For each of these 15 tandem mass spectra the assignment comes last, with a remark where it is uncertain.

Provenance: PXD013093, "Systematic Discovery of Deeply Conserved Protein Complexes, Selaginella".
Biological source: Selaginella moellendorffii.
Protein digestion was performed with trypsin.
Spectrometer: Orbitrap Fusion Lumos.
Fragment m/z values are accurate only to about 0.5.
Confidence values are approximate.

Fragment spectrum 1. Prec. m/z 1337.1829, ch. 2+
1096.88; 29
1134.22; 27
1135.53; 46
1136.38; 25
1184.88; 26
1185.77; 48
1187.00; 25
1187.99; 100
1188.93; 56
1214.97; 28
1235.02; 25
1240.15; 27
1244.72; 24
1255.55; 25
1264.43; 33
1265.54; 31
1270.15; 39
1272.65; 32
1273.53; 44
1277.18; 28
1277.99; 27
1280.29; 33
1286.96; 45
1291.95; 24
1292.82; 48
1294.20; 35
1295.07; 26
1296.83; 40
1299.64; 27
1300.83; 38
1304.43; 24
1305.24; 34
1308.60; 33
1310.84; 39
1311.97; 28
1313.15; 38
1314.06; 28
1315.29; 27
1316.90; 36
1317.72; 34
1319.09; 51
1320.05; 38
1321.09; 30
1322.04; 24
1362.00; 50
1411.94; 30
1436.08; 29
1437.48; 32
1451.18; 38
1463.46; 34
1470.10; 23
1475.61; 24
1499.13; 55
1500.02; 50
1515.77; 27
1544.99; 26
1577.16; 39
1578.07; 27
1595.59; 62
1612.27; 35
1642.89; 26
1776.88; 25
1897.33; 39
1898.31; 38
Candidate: NAISAGFDGVEIHGAHGYLIDQFLK at M+1, low
Assigned peaks: 1096.88 is y9; 1362.00 is y12; 1499.13 is y13; 1612.27 is y14; 1897.33 is y17; 1187.99 is y22(2+); 1577.16 is b16; 1500.02 is y13 13C; 1578.07 is b16 13C; 1898.31 is y17 13C

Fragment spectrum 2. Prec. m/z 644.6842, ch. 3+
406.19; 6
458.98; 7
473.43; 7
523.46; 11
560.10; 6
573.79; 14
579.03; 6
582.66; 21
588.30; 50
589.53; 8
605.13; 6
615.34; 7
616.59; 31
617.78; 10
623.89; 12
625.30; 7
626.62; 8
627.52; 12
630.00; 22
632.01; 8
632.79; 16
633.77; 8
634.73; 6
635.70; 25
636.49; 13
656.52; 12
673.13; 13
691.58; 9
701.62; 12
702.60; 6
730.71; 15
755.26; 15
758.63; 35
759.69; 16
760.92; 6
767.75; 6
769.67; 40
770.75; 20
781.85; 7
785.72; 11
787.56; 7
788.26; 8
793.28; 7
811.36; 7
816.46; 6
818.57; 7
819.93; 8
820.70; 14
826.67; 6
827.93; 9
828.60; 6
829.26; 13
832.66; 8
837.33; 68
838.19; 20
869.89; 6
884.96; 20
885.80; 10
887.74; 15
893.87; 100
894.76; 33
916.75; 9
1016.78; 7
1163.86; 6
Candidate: RASLDLIFEEGLDNVIK, very high
Mass error: -2.9 ppm; Peptide ends: one end was not made by the enzyme; Order taken from the database: R1-L6
Assigned peaks: 473.43 is y4; 701.62 is y6; 758.63 is y7; 887.74 is y8; 1016.78 is y9; 1163.86 is y10; 582.66 is y10(2+); 656.52 is b6; 769.67 is b7; 916.75 is b8; 458.98 is b8(2+); 523.46 is b9(2+); 616.59 is b11(2+); 673.13 is b12(2+); 730.71 is b13(2+); 787.56 is b14(2+); 837.33 is b15(2+); 893.87 is b16(2+); 630.00 is y11-18(2+); 579.03 is b10-18(2+); 588.30 is b10(2+) or y5; 702.60 is y6 13C; 759.69 is y7 13C; 770.75 is b7 13C

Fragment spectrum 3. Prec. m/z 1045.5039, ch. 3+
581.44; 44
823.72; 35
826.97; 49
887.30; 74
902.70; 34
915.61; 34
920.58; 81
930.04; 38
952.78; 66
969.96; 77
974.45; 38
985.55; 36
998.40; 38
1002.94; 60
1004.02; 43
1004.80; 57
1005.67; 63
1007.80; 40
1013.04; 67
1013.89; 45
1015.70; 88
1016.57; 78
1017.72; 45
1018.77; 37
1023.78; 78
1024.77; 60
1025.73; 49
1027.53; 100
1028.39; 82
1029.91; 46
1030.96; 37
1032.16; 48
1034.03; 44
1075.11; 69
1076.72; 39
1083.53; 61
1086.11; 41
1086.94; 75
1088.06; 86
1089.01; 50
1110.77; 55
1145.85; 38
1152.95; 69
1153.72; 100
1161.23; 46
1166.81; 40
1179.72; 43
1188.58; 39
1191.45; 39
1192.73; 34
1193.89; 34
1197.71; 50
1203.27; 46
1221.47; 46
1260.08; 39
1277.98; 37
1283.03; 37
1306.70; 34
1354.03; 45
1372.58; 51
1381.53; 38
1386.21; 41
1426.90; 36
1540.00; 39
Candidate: ILMPM[+31.9898]INEAFYALLEGVSSAEEIDTAM[+15.9949]K, very low; else ILM[+31.9898]PMINEAFYALLEGVSSAEEIDTAM[+15.9949]K, very low
Too few site-determining ions to place the modification firmly.
Assigned peaks, assuming the first: 581.44 is y5; 823.72 is y7; 952.78 is y8; 1023.78 is y9; 1110.77 is y10; 1197.71 is y11; 1354.03 is y13; 1145.85 is y21(2+); 1192.73 is b10; 1426.90 is b12; 1540.00 is b13; 969.96 is b17(2+); 1221.47 is b22(2+); 1277.98 is b23(2+); 1024.77 is y9 13C

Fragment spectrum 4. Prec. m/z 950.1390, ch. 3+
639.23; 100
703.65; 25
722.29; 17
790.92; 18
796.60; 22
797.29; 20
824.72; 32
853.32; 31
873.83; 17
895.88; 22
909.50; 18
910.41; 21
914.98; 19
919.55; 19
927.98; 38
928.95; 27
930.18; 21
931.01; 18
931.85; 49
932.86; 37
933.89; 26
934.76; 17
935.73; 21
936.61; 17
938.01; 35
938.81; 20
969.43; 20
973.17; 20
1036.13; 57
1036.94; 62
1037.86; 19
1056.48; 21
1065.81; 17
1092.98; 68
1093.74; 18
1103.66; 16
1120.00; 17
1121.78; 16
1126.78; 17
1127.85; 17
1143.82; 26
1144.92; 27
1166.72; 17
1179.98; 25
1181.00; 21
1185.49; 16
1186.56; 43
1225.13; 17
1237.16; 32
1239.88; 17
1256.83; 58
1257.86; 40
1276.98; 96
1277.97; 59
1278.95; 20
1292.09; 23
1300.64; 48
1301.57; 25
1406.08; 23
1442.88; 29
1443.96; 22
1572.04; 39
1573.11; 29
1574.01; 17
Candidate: IYAFNEGNYALWEPNLQSYINSLK at M+1, high
Organism: Selaginella moellendorffii; Order taken from the database: I1-A10, L16-Q17, Y19-K24
Assigned peaks: 824.72 is y7; 1065.81 is y9; 1179.98 is y10; 1276.98 is y11; 639.23 is y11(2+); 1406.08 is y12; 703.65 is y12(2+); 796.60 is y13(2+); 853.32 is y14(2+); 1143.82 is b10; 1256.83 is b11; 1442.88 is b12; 722.29 is b12(2+); 1572.04 is b13; 1056.48 is b18(2+); 935.73 is y8-17; 1185.49 is b20-18(2+); 1181.00 is y10 13C; 1257.86 is b11 13C; 1277.97 is y11 13C; 1443.96 is b12 13C; 1573.11 is b13 13C

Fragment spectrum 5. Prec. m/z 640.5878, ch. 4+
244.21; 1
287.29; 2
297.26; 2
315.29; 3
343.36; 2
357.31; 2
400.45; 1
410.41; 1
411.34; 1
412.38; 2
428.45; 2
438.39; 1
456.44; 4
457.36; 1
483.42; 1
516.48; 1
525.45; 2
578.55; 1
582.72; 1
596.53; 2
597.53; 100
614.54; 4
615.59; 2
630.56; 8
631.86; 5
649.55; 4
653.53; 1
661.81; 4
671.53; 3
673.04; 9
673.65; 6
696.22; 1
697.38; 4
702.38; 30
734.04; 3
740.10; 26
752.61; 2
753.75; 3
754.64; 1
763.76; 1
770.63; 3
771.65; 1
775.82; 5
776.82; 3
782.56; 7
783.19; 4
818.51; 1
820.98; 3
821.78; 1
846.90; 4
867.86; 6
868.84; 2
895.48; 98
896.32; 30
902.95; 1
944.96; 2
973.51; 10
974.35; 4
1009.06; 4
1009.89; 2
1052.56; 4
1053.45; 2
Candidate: VDGALSAGVPGELAGLHLAWQ[+0.9840]HFGR, high
Mass error: +7.4 ppm; Order taken from the database: V1-A4, S6-A7, P10-R25
Assigned peaks: 895.48 is y16(2+); 597.53 is y16(3+); 973.51 is y18(2+); 702.38 is y20(3+); 740.10 is y21(3+); 456.44 is b5; 614.54 is b7; 671.53 is b8; 770.63 is b9; 596.53 is b7-18; 428.45 is a5; 457.36 is b5 13C; 771.65 is b9 13C

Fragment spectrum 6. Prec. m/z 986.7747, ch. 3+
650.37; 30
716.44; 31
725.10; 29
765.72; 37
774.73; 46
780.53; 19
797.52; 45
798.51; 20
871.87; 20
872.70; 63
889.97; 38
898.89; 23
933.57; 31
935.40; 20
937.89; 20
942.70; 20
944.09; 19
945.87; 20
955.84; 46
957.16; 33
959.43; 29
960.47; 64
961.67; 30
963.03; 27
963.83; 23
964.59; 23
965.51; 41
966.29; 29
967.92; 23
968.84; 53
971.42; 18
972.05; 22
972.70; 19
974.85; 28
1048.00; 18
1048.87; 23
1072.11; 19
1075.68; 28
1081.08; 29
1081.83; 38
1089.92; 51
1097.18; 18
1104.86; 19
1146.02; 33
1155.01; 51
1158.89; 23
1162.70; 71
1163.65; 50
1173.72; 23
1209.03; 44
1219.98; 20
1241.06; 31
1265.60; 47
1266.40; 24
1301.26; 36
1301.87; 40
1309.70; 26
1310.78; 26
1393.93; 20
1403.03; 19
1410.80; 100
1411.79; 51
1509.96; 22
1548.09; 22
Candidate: ATGQALTHPGGLDTQ[+0.9840]VTM[+15.9949]SDYFGDSEDK, moderate
Assigned peaks: 650.37 is y6; 797.52 is y7; 960.47 is y8; 1075.68 is y9; 1162.70 is y10; 1309.70 is y11; 1410.80 is y12; 1509.96 is y13; 1089.92 is y20(2+); 1158.89 is y21(2+); 1209.03 is y22(2+); 1265.60 is y23(2+); 1301.26 is y24(2+); 1393.93 is y26(2+); 780.53 is b8; 1104.86 is b12; 1081.83 is b21(2+); 1155.01 is b22(2+); 1241.06 is b24(2+); 942.70 is b19(2+) or y8-18; 798.51 is y7 13C; 961.67 is y8 13C; 1163.65 is y10 13C; 1310.78 is y11 13C; 1411.79 is y12 13C

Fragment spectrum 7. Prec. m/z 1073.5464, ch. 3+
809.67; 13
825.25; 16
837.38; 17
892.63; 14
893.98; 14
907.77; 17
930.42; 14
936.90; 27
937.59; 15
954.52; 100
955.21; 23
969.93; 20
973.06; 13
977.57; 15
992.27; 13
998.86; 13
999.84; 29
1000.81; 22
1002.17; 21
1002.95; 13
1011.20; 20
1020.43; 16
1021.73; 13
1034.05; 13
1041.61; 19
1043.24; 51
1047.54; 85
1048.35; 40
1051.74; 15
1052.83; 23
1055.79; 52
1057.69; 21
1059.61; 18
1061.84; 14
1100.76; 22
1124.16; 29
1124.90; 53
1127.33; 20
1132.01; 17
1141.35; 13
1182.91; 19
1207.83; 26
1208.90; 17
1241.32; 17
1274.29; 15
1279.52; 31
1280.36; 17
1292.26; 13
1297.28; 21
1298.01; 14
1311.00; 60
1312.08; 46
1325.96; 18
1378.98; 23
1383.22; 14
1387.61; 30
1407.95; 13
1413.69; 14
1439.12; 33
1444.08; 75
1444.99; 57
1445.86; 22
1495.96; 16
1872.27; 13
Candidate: DIIIGLLDTGIWPESQ[+0.9840]SFDDDLLSEIPSK at M+1, very low; else DIIIGLLDTGIWPESQSFDDDLLSEIPSK at M+2, very low
Deamidation and a 13C precursor both add about 1 Da.
Assigned peaks, assuming the first: 1047.54 is y18(2+); 1297.28 is y23(2+); 1439.12 is y26(2+); 1124.90 is b11; 1311.00 is b12; 1407.95 is b13; 1051.74 is b19(2+); 1387.61 is b25(2+); 954.52 is y17(2+) or b9; 1378.98 is y12 or b25-18(2+); 1312.08 is b12 13C

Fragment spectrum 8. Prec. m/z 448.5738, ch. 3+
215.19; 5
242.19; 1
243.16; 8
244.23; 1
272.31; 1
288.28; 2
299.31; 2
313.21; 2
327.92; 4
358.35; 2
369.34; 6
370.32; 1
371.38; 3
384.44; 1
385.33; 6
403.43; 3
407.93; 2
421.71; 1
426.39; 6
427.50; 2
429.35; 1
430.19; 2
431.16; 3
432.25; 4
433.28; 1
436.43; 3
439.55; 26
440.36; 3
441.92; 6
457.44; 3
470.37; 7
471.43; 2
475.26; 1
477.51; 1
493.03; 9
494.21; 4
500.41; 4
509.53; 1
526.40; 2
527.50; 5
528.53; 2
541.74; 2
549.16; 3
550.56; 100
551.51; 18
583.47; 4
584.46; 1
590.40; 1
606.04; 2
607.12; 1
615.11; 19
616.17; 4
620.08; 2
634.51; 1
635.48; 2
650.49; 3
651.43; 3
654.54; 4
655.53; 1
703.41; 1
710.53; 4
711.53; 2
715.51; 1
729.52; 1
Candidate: LEDAGDKIDLPR at M+2, very high
Organism: Selaginella moellendorffii; Order taken from the database: G5-D6, K7-I8, L10-R12
Assigned peaks: 385.33 is y3; 500.41 is y4; 371.38 is y6(2+); 457.44 is y8(2+); 493.03 is y9(2+); 550.56 is y10(2+); 615.11 is y11(2+); 243.16 is b2

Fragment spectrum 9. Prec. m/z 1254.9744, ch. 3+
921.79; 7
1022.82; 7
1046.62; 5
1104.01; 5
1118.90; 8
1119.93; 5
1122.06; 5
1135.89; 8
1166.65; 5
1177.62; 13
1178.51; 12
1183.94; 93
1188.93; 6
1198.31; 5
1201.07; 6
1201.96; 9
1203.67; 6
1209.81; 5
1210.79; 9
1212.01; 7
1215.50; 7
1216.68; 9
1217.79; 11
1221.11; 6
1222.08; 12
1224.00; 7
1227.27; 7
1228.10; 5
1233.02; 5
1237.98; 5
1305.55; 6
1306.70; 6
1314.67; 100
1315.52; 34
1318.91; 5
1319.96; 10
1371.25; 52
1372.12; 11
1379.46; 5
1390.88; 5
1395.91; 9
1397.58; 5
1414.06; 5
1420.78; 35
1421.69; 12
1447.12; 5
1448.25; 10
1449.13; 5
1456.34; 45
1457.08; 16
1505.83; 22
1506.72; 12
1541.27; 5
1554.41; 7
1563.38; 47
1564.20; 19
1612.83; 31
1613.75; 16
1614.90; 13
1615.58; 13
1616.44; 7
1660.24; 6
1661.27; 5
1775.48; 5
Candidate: DVPNLVDVAVLPGGHFVEEDSPEEVN[+0.9840]SLLIHFFK, low
Assigned peaks: 1314.67 is y23(2+); 1371.25 is y24(2+); 1420.78 is y25(2+); 1456.34 is y26(2+); 1505.83 is y27(2+); 1563.38 is y28(2+); 1612.83 is y29(2+); 1183.94 is y32(3+); 1216.68 is y33(3+)

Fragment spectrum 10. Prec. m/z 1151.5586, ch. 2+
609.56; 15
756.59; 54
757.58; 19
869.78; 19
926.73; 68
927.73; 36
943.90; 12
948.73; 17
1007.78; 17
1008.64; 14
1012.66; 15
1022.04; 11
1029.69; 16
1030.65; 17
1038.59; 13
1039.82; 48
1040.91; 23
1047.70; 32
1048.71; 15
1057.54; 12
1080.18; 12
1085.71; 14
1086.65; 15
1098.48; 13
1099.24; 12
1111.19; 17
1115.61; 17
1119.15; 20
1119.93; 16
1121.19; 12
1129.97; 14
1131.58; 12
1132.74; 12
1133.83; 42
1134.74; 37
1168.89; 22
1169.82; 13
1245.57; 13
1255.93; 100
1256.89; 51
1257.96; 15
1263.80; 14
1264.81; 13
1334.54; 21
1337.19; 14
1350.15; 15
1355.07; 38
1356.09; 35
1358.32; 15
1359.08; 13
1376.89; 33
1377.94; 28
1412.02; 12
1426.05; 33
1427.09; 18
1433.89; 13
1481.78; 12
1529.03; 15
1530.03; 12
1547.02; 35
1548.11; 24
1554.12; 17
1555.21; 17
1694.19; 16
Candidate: GGEW[+31.9898]SAEQAVSELGIFSAYLR, moderate
Assigned peaks: 609.56 is y5; 756.59 is y6; 869.78 is y7; 926.73 is y8; 1039.82 is y9; 1168.89 is y10; 1255.93 is y11; 1355.07 is y12; 1426.05 is y13; 1554.12 is y14; 948.73 is b9; 1047.70 is b10; 1263.80 is b12; 1376.89 is b13; 1433.89 is b14; 1547.02 is b15; 1029.69 is b10-18; 1030.65 is b10-17; 1529.03 is b15-18; 757.58 is y6 13C; 927.73 is y8 13C; 1040.91 is y9 13C; 1048.71 is b10 13C; 1169.82 is y10 13C; 1256.89 is y11 13C; 1264.81 is b12 13C; 1356.09 is y12 13C; 1377.94 is b13 13C; 1427.09 is y13 13C; 1530.03 is b15-18 13C; 1548.11 is b15 13C; 1555.21 is y14 13C

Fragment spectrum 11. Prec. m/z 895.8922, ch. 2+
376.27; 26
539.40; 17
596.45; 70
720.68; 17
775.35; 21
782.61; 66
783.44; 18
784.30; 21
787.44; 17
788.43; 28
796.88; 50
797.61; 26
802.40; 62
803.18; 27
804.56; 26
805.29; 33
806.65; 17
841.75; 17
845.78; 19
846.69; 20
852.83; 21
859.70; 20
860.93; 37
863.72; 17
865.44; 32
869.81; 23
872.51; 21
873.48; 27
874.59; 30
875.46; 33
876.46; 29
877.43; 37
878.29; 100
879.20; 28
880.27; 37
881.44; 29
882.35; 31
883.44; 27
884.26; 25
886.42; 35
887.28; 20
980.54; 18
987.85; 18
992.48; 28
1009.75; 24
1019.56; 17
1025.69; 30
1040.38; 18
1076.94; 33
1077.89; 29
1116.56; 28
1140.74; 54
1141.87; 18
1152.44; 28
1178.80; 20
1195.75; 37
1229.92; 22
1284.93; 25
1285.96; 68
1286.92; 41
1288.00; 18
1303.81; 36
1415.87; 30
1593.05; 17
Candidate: VVAW[+31.9898]YDNEWGYSNR, high
Mass error: +0.1 ppm; Order taken from the database: V2-W4, N7-E8, S12-R14
Assigned peaks: 539.40 is y4; 596.45 is y5; 782.61 is y6; 1025.69 is y8; 1140.74 is y9; 1303.81 is y10; 846.69 is y13(2+); 1009.75 is b8; 1195.75 is b9; 1415.87 is b11; 886.42 is precursor-18(2+); 783.44 is y6 13C; 1141.87 is y9 13C

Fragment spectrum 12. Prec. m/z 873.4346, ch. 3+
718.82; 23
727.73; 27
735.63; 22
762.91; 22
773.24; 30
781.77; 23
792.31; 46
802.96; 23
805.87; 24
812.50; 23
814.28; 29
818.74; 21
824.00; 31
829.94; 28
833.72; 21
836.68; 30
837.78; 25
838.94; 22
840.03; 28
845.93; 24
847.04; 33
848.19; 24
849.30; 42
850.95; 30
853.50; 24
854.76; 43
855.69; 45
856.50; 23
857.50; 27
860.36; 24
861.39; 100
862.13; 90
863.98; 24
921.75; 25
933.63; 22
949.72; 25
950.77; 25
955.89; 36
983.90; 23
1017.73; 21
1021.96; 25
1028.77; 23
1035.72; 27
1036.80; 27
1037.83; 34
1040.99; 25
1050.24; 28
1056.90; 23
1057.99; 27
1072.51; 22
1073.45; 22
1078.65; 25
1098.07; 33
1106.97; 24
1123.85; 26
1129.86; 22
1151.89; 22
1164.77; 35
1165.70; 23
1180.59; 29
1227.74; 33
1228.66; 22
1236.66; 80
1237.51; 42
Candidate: EEGFPRPLLDLSVEN[+0.9840]WNTIMEK, moderate; else EEGFPRPLLDLSVENWN[+0.9840]TIMEK, very low
Too few site-determining ions to place the modification firmly.
Assigned peaks, assuming the first: 847.04 is y14(2+); 1078.65 is y18(2+); 1180.59 is y20(2+); 727.73 is b13(2+); 792.31 is b14(2+); 849.30 is b15(2+); 1050.24 is b18(2+); 1236.66 is b21(2+)

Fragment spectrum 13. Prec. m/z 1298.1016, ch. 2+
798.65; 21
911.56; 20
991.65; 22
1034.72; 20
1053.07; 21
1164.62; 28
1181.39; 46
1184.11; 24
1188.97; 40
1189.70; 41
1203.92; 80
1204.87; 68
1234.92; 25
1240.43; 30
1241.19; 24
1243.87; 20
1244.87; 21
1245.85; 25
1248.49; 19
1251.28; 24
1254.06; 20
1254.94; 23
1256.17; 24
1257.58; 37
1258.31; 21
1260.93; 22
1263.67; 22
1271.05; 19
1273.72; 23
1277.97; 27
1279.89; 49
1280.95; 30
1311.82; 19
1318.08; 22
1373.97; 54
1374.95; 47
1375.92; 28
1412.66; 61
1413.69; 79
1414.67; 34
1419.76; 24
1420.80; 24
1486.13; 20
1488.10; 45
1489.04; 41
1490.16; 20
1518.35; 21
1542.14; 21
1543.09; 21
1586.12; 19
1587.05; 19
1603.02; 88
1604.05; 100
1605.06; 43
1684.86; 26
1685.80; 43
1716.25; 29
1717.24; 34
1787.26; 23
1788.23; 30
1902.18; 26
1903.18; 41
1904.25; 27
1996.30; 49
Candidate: NFMEGIDAIDNGINQYDVDQPPK at M+2, low; else NFMEGIDAIDN[+0.9840]GINQYDVDQPPK at M+1, very low; else NFMEGIDAIDNGIN[+0.9840]QYDVDQPPK at M+1, very low
Deamidation and a 13C precursor both add about 1 Da.
Assigned peaks, assuming the first: 798.65 is y7; 1203.92 is y10; 1373.97 is y12; 1488.10 is y13; 1603.02 is y14; 1716.25 is y15; 1787.26 is y16; 1902.18 is y17; 1240.43 is y22(2+); 991.65 is b9; 1277.97 is b12; 1260.93 is b12-17; 1204.87 is y10 13C; 1374.95 is y12 13C; 1489.04 is y13 13C; 1604.05 is y14 13C; 1717.24 is y15 13C; 1788.23 is y16 13C

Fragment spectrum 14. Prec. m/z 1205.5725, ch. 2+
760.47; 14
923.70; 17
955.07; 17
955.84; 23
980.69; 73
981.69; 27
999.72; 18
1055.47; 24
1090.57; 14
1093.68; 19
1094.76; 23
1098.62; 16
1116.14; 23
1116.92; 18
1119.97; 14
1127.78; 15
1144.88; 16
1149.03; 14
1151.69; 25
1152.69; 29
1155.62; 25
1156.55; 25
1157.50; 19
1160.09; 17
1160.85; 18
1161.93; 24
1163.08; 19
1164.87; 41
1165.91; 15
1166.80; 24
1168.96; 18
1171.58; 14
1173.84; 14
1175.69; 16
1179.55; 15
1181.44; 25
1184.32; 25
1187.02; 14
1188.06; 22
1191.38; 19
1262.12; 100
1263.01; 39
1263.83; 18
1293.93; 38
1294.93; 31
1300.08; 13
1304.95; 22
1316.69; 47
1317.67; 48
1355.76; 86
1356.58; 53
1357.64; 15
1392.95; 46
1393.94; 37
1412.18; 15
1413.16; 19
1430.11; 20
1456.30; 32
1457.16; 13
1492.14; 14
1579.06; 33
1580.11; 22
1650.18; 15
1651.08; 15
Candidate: LANAQDFASVVEALGYTSM[+15.9949]DYK at M+1, high
Order taken from the database: L1-A8, Y16-K22
Assigned peaks: 923.70 is y7; 980.69 is y8; 1093.68 is y9; 1164.87 is y10; 1293.93 is y11; 1392.95 is y12; 1492.14 is y13; 1579.06 is y14; 1316.69 is b13; 1430.11 is b14; 999.72 is b10-18; 760.47 is y6 or b7; 1650.18 is b16 or y15; 981.69 is y8 13C; 1165.91 is y10 13C; 1294.93 is y11 13C; 1317.67 is b13 13C; 1393.94 is y12 13C; 1580.11 is y14 13C

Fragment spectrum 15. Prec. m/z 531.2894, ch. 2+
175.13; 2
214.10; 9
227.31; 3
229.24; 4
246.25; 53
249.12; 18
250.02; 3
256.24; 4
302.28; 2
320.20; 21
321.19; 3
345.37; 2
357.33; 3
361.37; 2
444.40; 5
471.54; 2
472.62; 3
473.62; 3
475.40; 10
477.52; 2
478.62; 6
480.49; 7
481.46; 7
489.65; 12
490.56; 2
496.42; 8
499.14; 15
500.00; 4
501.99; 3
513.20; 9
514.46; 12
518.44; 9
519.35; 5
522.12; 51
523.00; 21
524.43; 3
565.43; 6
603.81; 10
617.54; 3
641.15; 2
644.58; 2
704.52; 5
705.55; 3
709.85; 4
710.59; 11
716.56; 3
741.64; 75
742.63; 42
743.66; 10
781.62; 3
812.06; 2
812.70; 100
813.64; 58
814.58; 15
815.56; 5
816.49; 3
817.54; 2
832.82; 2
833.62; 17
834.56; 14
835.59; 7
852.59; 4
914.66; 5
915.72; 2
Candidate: TM[+15.9949]APAEVVVK at M+1, very high
Order taken from the database: T1-M2, P4-E6
Assigned peaks: 246.25 is y2; 345.37 is y3; 444.40 is y4; 741.64 is y7; 812.70 is y8; 249.12 is b2; 320.20 is b3; 914.66 is b9; 229.24 is y2-17; 522.12 is precursor-18(2+); 742.63 is y7 13C; 813.64 is y8 13C; 915.72 is b9 13C